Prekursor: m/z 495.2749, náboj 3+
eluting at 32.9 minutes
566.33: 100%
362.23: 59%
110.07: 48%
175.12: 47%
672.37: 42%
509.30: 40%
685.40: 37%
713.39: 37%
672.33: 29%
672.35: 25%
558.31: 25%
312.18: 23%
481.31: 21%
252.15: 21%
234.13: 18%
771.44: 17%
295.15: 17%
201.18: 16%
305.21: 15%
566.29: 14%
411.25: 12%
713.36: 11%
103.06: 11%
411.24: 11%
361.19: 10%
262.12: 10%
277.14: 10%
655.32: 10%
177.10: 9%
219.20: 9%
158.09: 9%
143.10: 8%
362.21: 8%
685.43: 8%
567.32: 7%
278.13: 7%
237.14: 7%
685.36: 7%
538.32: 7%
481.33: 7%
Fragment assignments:
175.12: y1
312.18: y2
411.24: y3
558.31: y4
672.35: y5
771.44: y6
362.23: b1
509.30: b2
566.33: b3
713.39: b4
158.09: y1-NH3
295.15: y2-NH3
481.31: a2
685.40: a4
110.07: Imm-H
305.21: intact tag
Ranked matches: {"[iTRAQ8plex]-GFGFVNFVHR": "very high"}
Formula: C64[13C]7H102N19[15N]O15
Theoretical neutral mass: 1482.8039 Da
Precursor mass error: -0.7 ppm
Bonds covered: 9 of 9
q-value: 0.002
Taxon: Oryza sativa
Measured neutral mass: 1482.803 Da
Order not shown by the fragments: none

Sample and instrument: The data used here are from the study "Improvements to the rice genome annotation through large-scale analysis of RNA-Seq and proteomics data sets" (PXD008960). Species: Oryza sativa. Re-analysis of public data from LTQ Orbitrap XL, Orbitrap Velos, TripleTOF 5600 and Q Exactive; searched with multiple engines against an RNA-Seq derived database, filtered with PEAKS PTM and BLASTp. Enzyme: trypsin.